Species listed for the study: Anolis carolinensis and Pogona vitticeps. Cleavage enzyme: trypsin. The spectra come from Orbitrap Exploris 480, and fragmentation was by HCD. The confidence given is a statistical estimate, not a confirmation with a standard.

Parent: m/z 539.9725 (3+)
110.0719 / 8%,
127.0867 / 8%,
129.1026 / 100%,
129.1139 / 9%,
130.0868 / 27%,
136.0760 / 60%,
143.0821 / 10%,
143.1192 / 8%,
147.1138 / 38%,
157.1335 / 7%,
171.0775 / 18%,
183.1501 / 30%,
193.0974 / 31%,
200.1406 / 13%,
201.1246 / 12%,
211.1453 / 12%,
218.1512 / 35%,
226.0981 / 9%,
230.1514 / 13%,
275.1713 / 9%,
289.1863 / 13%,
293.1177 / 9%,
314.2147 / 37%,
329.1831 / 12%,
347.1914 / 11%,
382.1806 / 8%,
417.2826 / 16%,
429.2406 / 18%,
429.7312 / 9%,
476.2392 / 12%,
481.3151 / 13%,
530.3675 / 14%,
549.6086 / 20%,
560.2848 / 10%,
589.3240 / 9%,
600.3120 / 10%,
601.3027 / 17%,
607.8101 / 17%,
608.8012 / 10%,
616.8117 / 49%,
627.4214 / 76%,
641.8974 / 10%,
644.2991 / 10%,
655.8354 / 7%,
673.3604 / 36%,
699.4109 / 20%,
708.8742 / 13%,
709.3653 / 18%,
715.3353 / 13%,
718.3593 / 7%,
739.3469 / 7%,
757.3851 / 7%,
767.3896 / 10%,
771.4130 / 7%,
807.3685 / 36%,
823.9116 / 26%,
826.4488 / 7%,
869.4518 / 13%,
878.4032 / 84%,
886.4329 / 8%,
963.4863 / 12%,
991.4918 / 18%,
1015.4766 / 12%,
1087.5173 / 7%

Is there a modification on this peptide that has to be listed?
No.

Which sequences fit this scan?
GYDLRSDAIPIKAAK [99%]

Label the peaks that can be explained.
{"y1-H2O": 129.1026, "R immonium": 129.1139, "y1-NH3": 130.0868, "Y immonium": 136.0760, "internal AA": 143.0821, "y1": 147.1138, "internal IP-CO": 183.1501, "a2": 193.0974, "y2-H2O": 200.1406, "y2-NH3": 201.1246, "internal IP": 211.1453, "y2": 218.1512, "y3": 289.1863, "y6++": 314.2147, "y4": 417.2826, "internal PIKAA": 481.3151, "y5": 530.3675, "y6": 627.4214, "y12++": 641.8974, "y13++": 699.4109, "b7": 807.3685, "b8": 878.4032, "a9": 963.4863, "b9": 991.4918}
Further peaks fit a co-eluting peptide: TKYETDAIQRTEELEEAK (4+, m/z 539.27): b2 230.1514, y3 347.1914, y4 476.2392, y5 589.3240, y6 718.3593